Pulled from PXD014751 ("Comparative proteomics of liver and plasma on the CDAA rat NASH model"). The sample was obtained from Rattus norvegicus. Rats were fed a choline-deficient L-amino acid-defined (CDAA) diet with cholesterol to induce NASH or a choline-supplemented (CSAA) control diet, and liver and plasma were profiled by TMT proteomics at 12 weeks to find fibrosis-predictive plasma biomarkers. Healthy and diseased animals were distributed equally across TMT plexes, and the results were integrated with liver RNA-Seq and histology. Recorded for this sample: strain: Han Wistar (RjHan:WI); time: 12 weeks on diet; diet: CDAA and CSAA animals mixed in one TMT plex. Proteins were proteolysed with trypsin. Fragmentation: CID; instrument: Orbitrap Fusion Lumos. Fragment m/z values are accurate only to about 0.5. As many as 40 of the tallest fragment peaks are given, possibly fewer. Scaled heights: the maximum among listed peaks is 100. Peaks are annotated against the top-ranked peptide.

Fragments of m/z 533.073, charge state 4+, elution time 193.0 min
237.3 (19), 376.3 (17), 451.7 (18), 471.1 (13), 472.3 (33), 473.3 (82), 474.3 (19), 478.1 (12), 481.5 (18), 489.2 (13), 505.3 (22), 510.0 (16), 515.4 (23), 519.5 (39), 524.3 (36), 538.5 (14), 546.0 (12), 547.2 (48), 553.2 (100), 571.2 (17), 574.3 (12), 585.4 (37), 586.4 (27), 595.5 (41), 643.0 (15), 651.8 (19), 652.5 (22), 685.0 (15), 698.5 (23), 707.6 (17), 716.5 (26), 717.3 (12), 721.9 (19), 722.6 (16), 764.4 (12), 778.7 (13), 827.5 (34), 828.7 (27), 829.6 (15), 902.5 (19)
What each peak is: 376.3 is y1 +K[+229.1629]; 473.3 is y2 +P; 574.3 is y3 +T; 546.0 is y7++; 595.5 is y8++ +V; 651.8 is y9++ +L; 716.5 is y10++ +E; 478.1 is y10+++; 472.3 is b2 +[+229.1629]-EI; 585.4 is b3 +L; 698.5 is b4 +L; 827.5 is b5 +E; 721.9 is b10++; 778.7 is b11++ +L; 519.5 is b11+++; 553.2 is b12+++ +T; 643.0 is y9-H2O++; 707.6 is y10-H2O++; 474.3 is y2 13C
Candidates:
- [+229.1629]-EILLELVEHHLTPK[+229.1629] - very high
Intensity explained: 57%
Cleavages seen: 10 of 13
Source protein: Tumor necrosis factor alpha-induced protein 8-like protein 2 (Tnfaip8l2, Q6AYJ8)
Protein's organism: Rattus norvegicus
Residues whose order the peaks leave open: E1-I2, E8-H10